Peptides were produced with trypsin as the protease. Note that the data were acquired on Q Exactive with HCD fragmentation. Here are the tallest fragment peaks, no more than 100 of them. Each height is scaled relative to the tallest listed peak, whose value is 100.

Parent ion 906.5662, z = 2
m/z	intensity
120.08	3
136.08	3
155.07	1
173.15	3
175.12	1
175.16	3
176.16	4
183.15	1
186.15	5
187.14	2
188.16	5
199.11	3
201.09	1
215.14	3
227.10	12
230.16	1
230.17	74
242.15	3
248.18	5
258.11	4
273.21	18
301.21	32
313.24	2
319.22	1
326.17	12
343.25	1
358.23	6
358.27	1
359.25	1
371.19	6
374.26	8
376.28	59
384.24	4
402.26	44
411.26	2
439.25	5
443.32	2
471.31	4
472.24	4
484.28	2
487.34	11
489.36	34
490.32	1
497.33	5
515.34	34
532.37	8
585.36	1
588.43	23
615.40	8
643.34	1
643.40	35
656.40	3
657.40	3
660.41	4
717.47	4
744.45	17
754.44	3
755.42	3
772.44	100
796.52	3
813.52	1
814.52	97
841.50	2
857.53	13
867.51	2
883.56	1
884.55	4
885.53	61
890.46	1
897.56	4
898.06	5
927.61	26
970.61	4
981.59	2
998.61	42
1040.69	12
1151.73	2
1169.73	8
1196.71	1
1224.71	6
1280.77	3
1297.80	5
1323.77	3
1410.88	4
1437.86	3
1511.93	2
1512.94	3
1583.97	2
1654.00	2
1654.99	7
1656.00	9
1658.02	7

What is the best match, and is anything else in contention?
[+229.1629]-ATLQEILPEVLK[+229.1629] - 99%

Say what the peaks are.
{"int TL-CO": 187.14, "int PE-CO": 199.11, "int TL": 215.14, "int PE": 227.10, "cleaved tag": 230.17, "int LQ": 242.15, "int QE": 258.11, "a1": 273.21, "b1": 301.21, "int PEV": 326.17, "y1-H2O": 358.27, "y1-NH3": 359.25, "int LQE": 371.19, "a2": 374.26, "y1": 376.28, "b2-H2O": 384.24, "b2": 402.26, "int LPEV": 439.25, "int TLQE": 472.24, "int LQEI": 484.28, "a3": 487.34, "y2": 489.36, "b3-H2O": 497.33, "b3": 515.34, "y3": 588.43, "a4": 615.40, "b4": 643.40, "y4": 717.47, "a5": 744.45, "b5-H2O": 754.44, "b5-NH3": 755.42, "b5": 772.44, "y5-H2O": 796.52, "y5": 814.52, "a6": 857.53, "b6-H2O": 867.51, "b6": 885.53, "parent-H2O²⁺": 897.56, "parent-NH3²⁺": 898.06, "y6": 927.61, "a7": 970.61, "b7-NH3": 981.59, "b7": 998.61, "y7": 1040.69, "y8-H2O": 1151.73, "y8": 1169.73, "a9": 1196.71, "b9": 1224.71, "y9-NH3": 1280.77, "y9": 1297.80, "b10": 1323.77, "y10": 1410.88, "y11": 1511.93, "y11 iso1": 1512.94}

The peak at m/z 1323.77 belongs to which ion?
The peak at m/z 1323.77 is b10: the first 10 residues (ATLQEILPEV), charge 1+.

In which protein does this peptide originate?
Myb-binding protein 1A (MYBBP1A, Q9BQG0), residues 191 to 202.

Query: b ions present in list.
b1, b2, b3, b4, b5, b6, b7, b9 and b10.